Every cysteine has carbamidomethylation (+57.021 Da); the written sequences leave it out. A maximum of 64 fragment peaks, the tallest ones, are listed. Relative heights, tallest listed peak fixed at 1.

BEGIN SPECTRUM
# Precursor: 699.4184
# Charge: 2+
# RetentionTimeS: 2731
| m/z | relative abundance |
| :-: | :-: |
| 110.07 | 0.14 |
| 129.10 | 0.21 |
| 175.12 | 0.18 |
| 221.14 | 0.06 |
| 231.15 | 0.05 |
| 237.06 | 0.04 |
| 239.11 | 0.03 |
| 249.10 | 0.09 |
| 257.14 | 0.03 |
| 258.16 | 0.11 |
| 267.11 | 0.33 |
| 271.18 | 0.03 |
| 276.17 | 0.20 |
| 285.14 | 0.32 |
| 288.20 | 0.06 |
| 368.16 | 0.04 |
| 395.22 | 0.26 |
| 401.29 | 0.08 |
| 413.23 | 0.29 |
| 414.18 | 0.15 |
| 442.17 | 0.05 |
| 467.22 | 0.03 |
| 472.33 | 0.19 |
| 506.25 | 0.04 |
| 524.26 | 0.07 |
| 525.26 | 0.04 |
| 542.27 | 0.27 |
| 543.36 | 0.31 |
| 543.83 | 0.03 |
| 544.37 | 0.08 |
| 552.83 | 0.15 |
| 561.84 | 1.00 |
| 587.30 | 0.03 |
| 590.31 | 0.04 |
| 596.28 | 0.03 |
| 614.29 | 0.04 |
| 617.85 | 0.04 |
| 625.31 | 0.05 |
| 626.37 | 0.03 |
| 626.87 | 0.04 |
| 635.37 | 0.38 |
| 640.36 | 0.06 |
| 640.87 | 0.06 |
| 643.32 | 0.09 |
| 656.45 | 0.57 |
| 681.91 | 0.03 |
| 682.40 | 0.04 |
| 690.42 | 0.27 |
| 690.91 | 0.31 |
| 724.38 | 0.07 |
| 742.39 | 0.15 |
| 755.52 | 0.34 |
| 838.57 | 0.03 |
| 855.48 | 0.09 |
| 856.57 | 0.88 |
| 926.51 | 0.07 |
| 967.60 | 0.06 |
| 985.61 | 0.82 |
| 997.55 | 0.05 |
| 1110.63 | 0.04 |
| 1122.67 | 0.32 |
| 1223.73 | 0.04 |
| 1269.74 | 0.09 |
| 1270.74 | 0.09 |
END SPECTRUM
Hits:
1. KFHETVIAALLR [0.99]
PTMs: none | Molecular formula: C65H108N18O16 | Mass error: +2.3 ppm | Protein match: Ran-binding protein 6 (RANBP6, O60518) | Residues: 445-456 | Protein's organism: Homo sapiens | Neutral mass: 1396.822 Da
Fragment annotation:
561.84,y10++
856.57,y8
985.61,y9
656.45,y6
635.37,y11++
755.52,y7
267.11,internal HE
285.14,internal FH
1122.67,y10
690.91,parent-H2O++ 13C
543.36,y5
413.23,b3
542.27,b4
690.42,parent-H2O++
395.22,b3-H2O
276.17,b2
472.33,y4
175.12,y1
742.39,b6
414.18,internal FHE
552.83,y10-H2O++
110.07,imm(H)
258.16,b2-H2O
1270.74,y11 13C
1269.74,y11
643.32,b5
249.10,internal HE-H2O
855.48,b7
401.29,y3
926.51,b8
724.38,b6-H2O
524.26,b4-H2O
967.60,y9-H2O
288.20,y2
625.31,b5-H2O
997.55,b9
626.87,y11-H2O++ 13C
1223.73,b11
1110.63,b10
368.16,internal HET
626.37,y11-H2O++
271.18,y2-NH3
257.14,internal FH-CO
239.11,internal HE-CO
467.22,internal HETV

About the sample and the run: The sample originates from Homo sapiens. Digestion: trypsin. Fragment ions were generated by HCD.